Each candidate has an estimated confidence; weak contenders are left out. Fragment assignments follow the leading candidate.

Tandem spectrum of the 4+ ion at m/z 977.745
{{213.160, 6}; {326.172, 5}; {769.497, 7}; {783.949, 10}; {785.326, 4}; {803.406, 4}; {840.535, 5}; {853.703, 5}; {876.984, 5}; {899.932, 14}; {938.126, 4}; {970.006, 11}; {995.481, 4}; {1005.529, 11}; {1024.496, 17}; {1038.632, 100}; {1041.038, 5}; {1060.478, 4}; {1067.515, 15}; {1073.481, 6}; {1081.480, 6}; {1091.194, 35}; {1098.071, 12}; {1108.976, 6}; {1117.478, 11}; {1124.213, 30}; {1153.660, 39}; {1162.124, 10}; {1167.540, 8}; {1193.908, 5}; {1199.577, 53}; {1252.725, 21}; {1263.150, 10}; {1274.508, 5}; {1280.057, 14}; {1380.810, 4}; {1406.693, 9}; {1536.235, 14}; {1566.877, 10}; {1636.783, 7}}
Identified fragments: 213.160 b2, 326.172 VPE internal, 769.497 y7, 783.949 y15++, 840.535 y8, 876.984 y17++, 899.932 y36++++, 938.126 y28+++, 970.006 y19++, 995.481 y30+++, 1005.529 y20++, 1024.496 y31+++, 1038.632 y10, 1041.038 y21++, 1067.515 y32+++, 1091.194 y33+++, 1098.071 y22++, 1124.213 y34+++, 1153.660 y11, 1162.124 y23++, 1199.577 y36+++, 1252.725 y12, 1263.150 y25++, 1380.810 y13, 1406.693 y28++, 1536.235 y31++, 1566.877 y15
Best match: LVVPEVAESGDATDSDKNAAGEADGEKVDPTAGPLLLTR
Confidence: almost certain, 99%
Modifications: none
Theoretical neutral mass: 3906.9334 Da
Explained intensity: 85%
Bonds covered: 22 of 38
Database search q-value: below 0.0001
From protein: DnaK family domain containing protein (BN1205_012935, A0A125YRM9)
Protein's organism: Toxoplasma gondii
Neutral mass: 3906.951 Da

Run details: Species in the dataset: Homo sapiens and Toxoplasma gondii RH. Conditions of this sample: strain: RH AP2XII-1 mAID / AP2XI-2 mAID; material: infected human foreskin fibroblast cells; genotype: AP2XII-1 and AP2XI-2 conditional double knockdown (auxin-inducible degron); treatment: indole-3-acetic acid (AP2 depletion); time: 48 h; medium: DMEM with 10% fetal bovine serum. The proteins were cleaved with trypsin. Spectra were acquired on Q Exactive HF.